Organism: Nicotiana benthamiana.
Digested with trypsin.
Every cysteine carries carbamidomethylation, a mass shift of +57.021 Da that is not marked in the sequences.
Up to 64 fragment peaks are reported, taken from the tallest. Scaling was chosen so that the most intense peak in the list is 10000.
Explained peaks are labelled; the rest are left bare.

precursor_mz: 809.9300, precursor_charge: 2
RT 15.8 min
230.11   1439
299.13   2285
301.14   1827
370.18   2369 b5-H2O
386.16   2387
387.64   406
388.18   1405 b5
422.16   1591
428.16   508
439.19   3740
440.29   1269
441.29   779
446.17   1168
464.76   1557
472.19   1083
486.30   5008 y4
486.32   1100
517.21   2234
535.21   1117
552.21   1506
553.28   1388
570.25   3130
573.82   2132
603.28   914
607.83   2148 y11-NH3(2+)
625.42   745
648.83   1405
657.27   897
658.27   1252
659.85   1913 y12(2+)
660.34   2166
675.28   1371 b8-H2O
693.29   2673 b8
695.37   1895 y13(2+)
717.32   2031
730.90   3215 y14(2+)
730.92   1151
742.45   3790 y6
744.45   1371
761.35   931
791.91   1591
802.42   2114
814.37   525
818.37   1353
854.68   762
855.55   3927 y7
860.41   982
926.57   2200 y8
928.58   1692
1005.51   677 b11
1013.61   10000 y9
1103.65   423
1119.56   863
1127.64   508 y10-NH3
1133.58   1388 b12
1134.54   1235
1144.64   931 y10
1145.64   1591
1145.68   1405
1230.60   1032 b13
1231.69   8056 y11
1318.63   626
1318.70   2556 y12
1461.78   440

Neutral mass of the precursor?
1617.845 Da, where the mass equals 2 times (m/z − 1.00728).

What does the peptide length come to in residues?
It has 16 residues.

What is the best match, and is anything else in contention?
SAAASSMSALKQPTIR, 99%

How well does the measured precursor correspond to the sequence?
theoretical_mz=809.9327; error=-3.3 ppm.

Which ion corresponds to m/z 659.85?
The signal at m/z 659.85 is annotated y12(2+): the last 12 residues (SSMSALKQPTIR), charge 2+.

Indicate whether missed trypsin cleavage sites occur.
Yes, 1; the enzyme did not cut after K11.